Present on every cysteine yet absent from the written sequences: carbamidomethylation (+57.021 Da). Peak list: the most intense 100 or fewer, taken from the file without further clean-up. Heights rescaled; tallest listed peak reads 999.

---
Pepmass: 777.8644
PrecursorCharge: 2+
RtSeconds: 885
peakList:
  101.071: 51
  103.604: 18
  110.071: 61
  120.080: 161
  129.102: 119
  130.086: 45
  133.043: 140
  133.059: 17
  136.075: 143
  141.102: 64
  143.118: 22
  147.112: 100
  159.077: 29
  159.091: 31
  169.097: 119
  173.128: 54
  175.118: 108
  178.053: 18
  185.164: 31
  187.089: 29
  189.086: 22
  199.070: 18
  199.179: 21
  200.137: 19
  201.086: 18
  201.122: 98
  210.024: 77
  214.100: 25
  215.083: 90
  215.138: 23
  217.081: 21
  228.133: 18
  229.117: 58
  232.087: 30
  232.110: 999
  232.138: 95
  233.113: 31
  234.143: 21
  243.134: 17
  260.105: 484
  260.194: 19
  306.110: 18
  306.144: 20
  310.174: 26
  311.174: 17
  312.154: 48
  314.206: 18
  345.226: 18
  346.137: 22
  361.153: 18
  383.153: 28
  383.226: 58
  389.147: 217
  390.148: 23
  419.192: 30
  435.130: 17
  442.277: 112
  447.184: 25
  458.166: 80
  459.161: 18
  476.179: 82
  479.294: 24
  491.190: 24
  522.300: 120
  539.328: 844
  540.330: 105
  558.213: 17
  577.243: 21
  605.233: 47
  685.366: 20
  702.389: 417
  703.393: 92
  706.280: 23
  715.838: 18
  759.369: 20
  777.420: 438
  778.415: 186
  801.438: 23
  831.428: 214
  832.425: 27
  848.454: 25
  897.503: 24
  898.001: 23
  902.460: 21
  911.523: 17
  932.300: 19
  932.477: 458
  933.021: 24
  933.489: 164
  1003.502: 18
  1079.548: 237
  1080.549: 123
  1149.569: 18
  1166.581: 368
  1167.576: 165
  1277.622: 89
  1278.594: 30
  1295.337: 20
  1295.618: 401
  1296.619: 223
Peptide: CVESFTEYPPLGR (confidence 99%)
Mods: only the fixed ones | Molecular formula: C69H103N17O22S | Error: -2.7 ppm | Matched intensity: 72% | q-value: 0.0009 | Measured neutral mass: 1553.714 Da | Order taken from the database: C1-V2
Assigned peaks: F immonium = 120.080; a1 = 133.043; Y immonium = 136.075; y1 = 175.118; internal ES-CO = 189.086; internal ES-H2O = 199.070; internal VE-CO = 201.122; internal ES = 217.081; internal VE = 229.117; a2 = 232.110; y2 = 232.138; a2+i = 233.113; b2 = 260.105; y3 = 345.226; a3 = 361.153; b3 = 389.147; b3+i = 390.148; y4 = 442.277; b4-H2O = 458.166; b4 = 476.179; y5-NH3 = 522.300; y5 = 539.328; y5+i = 540.330; b5-H2O = 605.233; y6-NH3 = 685.366; y6 = 702.389; y6+i = 703.393; b6-H2O = 706.280; y7 = 831.428; y7+i = 832.425; y8 = 932.477; y9 = 1079.548; y9+i = 1080.549; y10 = 1166.581; y10+i = 1167.576; y11-H2O = 1277.622; y11-NH3 = 1278.594; y11 = 1295.618; y11+i = 1296.619

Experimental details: Species in the dataset: Dictyostelium discoideum and Salmonella enterica subsp. enterica serovar Typhimurium str. 14028S. Sample details: fraction: gel slice 5. Protease used: trypsin. Peptides were fragmented with HCD and the spectra were recorded on Q Exactive.